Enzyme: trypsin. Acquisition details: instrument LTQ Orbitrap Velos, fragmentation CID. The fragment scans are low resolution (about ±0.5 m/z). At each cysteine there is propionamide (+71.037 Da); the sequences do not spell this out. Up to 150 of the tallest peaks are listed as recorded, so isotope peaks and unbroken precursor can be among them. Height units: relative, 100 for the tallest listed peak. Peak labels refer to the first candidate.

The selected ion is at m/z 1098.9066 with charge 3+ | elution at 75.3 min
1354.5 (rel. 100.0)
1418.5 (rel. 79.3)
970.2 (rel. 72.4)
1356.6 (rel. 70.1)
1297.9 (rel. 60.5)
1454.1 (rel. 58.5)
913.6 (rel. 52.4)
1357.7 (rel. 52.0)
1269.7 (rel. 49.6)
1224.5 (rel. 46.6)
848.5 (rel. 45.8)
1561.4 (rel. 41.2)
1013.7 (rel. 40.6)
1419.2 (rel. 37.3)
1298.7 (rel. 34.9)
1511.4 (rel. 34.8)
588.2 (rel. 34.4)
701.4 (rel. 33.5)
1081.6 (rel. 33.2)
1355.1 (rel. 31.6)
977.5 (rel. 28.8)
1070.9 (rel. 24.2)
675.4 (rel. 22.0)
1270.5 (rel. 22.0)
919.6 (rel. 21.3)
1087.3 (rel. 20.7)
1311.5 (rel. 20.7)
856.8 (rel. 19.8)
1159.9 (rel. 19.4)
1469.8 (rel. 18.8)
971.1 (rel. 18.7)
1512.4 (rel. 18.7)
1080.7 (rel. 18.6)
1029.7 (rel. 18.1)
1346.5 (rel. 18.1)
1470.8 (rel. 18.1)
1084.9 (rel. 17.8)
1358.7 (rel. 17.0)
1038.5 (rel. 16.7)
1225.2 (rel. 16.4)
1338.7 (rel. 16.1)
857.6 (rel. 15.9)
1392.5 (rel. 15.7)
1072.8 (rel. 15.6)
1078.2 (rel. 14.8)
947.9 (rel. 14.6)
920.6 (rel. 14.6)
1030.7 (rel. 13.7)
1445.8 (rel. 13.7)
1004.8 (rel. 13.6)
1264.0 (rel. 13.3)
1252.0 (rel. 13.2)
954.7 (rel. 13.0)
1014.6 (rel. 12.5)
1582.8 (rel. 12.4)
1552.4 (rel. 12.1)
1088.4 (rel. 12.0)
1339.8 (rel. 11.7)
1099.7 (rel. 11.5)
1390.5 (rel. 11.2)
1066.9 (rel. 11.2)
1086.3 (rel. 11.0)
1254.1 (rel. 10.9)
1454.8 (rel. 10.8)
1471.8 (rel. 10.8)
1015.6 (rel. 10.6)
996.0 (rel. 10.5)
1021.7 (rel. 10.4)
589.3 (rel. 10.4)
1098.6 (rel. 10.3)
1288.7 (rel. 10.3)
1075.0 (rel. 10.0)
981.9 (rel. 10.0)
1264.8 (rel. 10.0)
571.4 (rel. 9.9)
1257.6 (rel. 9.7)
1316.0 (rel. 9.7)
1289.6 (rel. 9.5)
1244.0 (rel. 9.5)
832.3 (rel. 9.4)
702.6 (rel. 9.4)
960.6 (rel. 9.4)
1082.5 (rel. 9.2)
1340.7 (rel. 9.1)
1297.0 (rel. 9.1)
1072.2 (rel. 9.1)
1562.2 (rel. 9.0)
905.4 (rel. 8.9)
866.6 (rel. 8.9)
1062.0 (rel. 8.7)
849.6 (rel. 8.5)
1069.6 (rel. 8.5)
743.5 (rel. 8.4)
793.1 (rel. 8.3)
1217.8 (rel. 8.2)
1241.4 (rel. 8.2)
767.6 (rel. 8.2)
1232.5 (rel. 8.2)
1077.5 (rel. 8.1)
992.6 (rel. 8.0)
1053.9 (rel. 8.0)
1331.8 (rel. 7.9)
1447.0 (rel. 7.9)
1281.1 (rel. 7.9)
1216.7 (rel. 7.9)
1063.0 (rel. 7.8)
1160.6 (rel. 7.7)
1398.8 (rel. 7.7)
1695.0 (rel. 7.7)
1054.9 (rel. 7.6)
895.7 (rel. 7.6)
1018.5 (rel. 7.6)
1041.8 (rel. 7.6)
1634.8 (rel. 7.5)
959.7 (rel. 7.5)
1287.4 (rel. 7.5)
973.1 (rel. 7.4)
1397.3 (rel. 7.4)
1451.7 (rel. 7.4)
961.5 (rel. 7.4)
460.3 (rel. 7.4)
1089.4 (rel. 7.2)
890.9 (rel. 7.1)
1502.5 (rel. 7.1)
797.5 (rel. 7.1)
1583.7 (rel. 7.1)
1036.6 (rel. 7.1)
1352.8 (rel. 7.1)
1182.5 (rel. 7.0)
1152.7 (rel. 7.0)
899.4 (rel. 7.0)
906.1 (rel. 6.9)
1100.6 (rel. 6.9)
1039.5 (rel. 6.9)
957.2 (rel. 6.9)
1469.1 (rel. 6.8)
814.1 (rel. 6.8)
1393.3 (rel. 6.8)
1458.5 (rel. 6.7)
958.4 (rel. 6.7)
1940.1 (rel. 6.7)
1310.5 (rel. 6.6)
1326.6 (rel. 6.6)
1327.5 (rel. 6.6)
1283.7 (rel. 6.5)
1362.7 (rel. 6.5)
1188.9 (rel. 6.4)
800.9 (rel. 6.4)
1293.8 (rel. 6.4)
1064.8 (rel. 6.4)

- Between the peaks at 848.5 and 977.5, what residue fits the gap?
  The peaks are 129.0 apart, matching glutamate (E) with residue mass 129.0.

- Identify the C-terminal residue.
  Arginine, i.e. R.

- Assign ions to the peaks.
  460.3: y4
588.2: y5
701.4: y6
848.5: y7
977.5: y8
1269.7: y10
1356.6: y11
1469.8: y12
1582.8: y13
1188.9: y20++
1392.5: y23++
675.4: b5
919.6: b7
793.1: b13++
913.6: b15++
1013.7: b17++
1159.9: b19++
1224.5: b20++
1297.9: b21++
1354.5: b22++
1418.5: b23++
1454.1: b24++
1511.4: b25++
1451.7: y12-H2O
1288.7: b21-H2O++
970.2: b16++ or y16++
1338.7: b11-H2O or y11-H2O
589.3: y5 M+1
702.6: y6 M+1
849.6: y7 M+1
920.6: b7 M+1
1270.5: y10 M+1
1357.7: y11 M+1
1470.8: y12 M+1
1583.7: y13 M+1

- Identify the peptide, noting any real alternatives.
  LREIYPM(+15.99)PNLLDLQLLSYEEFLQADVR
How sure: 99%

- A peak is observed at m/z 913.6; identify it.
  You are looking at b15++ at m/z 913.6, which corresponds to the first 15 residues (LREIYPMPNLLDLQL), charge 2+.